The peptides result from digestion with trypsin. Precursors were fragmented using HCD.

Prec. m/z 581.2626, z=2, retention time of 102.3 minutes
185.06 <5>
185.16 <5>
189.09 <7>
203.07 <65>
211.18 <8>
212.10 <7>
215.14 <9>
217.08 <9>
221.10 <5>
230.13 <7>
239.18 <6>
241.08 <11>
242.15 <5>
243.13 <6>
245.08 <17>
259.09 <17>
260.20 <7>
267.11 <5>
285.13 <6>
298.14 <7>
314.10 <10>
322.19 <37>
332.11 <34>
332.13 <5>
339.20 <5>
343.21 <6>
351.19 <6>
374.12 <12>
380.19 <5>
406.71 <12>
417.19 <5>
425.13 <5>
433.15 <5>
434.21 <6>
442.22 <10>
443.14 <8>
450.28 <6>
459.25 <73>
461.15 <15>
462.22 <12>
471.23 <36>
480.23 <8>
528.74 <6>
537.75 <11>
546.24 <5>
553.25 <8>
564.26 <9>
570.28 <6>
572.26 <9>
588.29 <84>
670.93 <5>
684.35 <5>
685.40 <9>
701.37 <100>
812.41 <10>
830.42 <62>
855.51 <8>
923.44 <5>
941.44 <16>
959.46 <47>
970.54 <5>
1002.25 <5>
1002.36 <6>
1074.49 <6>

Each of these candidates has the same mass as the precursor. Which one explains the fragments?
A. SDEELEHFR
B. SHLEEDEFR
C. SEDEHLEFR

Option A. Match counts for b and y ions: 13 for A, 3 for B and 9 for C.

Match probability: 99%
Annotated peaks: y5 (701.37), y4 (588.29), y3 (459.25), b2 (203.07), y6 (830.42), y7 (959.46), y2 (322.19), y7-H2O++ (471.23), b3 (332.11), internal-EE (259.09), internal-DE (245.08), y7-H2O (941.44), b4 (461.15), y6-H2O++ (406.71), internal-DEE (374.12), internal-EE-H2O (241.08), y8++ (537.75), y3-NH3 (442.22), y6-H2O (812.41), b3-H2O (314.10), internal-DE-CO (217.08), prec-H2O++ (572.26), internal-EL-CO (215.14), b4-H2O (443.14), y7++ (480.23), y8-H2O++ (528.74), y4-H2O (570.28), internal-EL (243.13), y5++ (351.19), internal-HF (285.13), y8 (1074.49), a4 (433.15), internal-LEH (380.19), y5-NH3 (684.35), b2-H2O (185.06), internal-EH (267.11)